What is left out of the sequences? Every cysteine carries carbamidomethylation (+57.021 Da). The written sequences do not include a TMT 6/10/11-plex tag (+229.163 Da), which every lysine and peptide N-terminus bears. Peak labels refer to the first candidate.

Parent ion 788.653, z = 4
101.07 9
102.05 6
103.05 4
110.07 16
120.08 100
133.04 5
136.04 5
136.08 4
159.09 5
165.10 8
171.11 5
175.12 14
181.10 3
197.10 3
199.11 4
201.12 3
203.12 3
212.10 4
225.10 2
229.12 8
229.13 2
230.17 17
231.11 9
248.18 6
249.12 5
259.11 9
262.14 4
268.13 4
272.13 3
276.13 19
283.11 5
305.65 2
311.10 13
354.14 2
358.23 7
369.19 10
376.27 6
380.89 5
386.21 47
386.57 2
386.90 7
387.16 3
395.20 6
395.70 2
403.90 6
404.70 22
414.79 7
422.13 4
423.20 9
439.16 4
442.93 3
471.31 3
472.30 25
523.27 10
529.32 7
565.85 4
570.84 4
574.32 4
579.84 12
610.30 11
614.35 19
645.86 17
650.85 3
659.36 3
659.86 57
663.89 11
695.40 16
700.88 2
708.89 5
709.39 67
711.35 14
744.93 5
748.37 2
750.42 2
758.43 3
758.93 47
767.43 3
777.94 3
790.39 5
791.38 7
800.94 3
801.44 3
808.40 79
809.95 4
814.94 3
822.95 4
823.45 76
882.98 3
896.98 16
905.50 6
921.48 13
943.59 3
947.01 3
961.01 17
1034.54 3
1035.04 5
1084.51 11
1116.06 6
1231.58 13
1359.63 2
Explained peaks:
101.07	Imm-Q
102.05	Imm-E
110.07	Imm-H
120.08	Imm-F
133.04	Imm-C(cam)
171.11	internal PT-CO
175.12	y1
181.10	internal PT-H2O
197.10	internal SH-CO
199.11	internal PT
201.12	internal VE-CO
212.10	internal PN
225.10	internal SH
229.12	internal VE
230.17	intact tag
262.14	y4 2+
272.13	y2-NH3
276.13	internal FQ
283.11	internal FM(diox)-CO
305.65	y5 2+
311.10	internal FM(diox)
358.23	b1
369.19	y3-NH3
386.21	y3
395.70	y7-H2O 2+
404.70	y7 2+
414.79	b3 2+
423.20	internal FQF
439.16	internal QFM(diox)
471.31	b2
472.30	b4 2+
523.27	y4
529.32	b5 2+
570.84	b6-H2O 2+
579.84	b6 2+
610.30	y5
650.85	b7-H2O 2+
659.86	b7 2+
700.88	b8-NH3 2+
709.39	b8 2+
711.35	y6
750.42	b9-NH3 2+
758.93	b9 2+
790.39	y7-H2O
791.38	y7-NH3
808.40	y7
814.94	b10-NH3 2+
823.45	b10 2+
896.98	b11 2+
921.48	y8
943.59	b4
961.01	b12 2+
1034.54	b13 2+
1035.04	b13 2+ iso1
1084.51	y9
1116.06	b14 2+
1231.58	y10
1359.63	y11
What it could be:
1) QLKDNTCVVEFQFM(diox)LPTSHPNR (confidence 0.90)
Mods: dioxidation on M14; Calculated mass: 3150.5996 Da; Matched intensity: 79%; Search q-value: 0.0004; Protein match: Acetyl-CoA carboxylase 1 (Acaca, Q5SWU9); Precursor neutral mass: 3150.583 Da; Order taken from the database: P20-N21

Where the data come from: Species: Mus musculus. Affinity purification of biotin-tagged PI3K p110δ from primary mouse CD4+ T cells, compared with control purifications from BirA-only mice, identifies the p110δ interactome. Purifications from unstimulated and TCR-stimulated cells were compared, and the interactome of naïve CD4+ T cells was compared with that of IL-2-expanded T cell blasts. Three independent experiments were TMT10plex-labelled and pooled. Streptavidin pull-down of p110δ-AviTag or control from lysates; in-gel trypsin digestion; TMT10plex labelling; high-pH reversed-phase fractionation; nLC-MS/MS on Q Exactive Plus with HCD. Conditions of this sample: material: CD4+ T cell blasts; extract: streptavidin affinity purification; mixed: p110δ-AviTag vs control pull-down, unstimulated vs TCR-stimulated. Digestion enzyme: trypsin. Acquisition: HCD on Q Exactive Plus.